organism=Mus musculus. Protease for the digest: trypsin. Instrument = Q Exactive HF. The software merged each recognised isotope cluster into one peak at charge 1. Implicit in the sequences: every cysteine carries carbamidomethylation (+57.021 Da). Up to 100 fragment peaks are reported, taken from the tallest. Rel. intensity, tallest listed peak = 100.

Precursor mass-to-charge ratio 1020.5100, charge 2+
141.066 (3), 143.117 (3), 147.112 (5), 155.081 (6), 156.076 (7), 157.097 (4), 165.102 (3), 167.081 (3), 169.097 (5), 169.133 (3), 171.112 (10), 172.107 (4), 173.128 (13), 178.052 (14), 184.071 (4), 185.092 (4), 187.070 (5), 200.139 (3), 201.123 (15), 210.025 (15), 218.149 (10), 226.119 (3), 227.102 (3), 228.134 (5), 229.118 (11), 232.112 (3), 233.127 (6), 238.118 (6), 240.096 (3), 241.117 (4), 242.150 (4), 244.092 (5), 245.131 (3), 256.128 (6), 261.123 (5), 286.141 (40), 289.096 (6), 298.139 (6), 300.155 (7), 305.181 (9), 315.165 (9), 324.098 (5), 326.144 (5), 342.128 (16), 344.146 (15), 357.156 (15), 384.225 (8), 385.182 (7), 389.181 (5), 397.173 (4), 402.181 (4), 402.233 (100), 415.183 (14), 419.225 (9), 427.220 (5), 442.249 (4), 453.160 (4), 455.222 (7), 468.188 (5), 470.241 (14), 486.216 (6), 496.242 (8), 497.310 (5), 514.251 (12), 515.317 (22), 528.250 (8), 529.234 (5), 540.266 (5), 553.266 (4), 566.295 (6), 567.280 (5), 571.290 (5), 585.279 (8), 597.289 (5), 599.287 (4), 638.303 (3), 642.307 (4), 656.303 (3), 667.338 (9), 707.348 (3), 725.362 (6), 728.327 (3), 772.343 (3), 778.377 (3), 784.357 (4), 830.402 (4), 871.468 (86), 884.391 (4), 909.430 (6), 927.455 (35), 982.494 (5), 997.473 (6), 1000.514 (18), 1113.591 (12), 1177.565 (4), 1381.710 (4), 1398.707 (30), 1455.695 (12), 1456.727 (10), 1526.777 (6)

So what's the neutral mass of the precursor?
In daltons, 2039.005, from (m/z − 1.00728) × 2.

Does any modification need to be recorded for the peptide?
No modifications to list.

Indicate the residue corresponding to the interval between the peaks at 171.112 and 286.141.
The two peaks differ by 115.029; this matches aspartate (D), residue mass 115.027.

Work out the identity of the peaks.
147.112,y1+ +K
218.149,y2+ +A
305.181,y3+ +S
402.233,y4+ +P
515.317,y5+ +L
871.468,y8+ +PCV
1000.514,y9+ +E
1113.591,y10+ +L
1398.707,y13+ +PGM
1526.777,y15+ +AG
171.112,b2+ +VA
286.141,b3+ +D
514.251,b5+ +LD
642.307,b7+ +AG
200.139,y2-H2O+
201.123,y2-NH3+
384.225,y4-H2O+
497.310,y5-H2O+
982.494,y9-H2O+
496.242,b5-H2O+
567.280,b6-H2O+
778.377,b9-H2O+
143.117,a2+
155.081,internal-GP
157.097,internal-PS-CO
167.081,internal-PS-H2O
185.092,internal-PS
187.070,internal-AD
226.119,internal-AGP
227.102,internal-EP
229.118,internal-DL
238.118,internal-PSA-H2O
244.092,internal-DAG
245.131,internal-ML
256.128,internal-PSA
300.155,internal-ADL
344.146,internal-DLD
357.156,internal-PCV
415.183,internal-ADLD
470.241,internal-PCVL
528.250,internal-PGMLE

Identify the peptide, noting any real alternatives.
VADLDAGPGMLEPCVLPSAK, 99%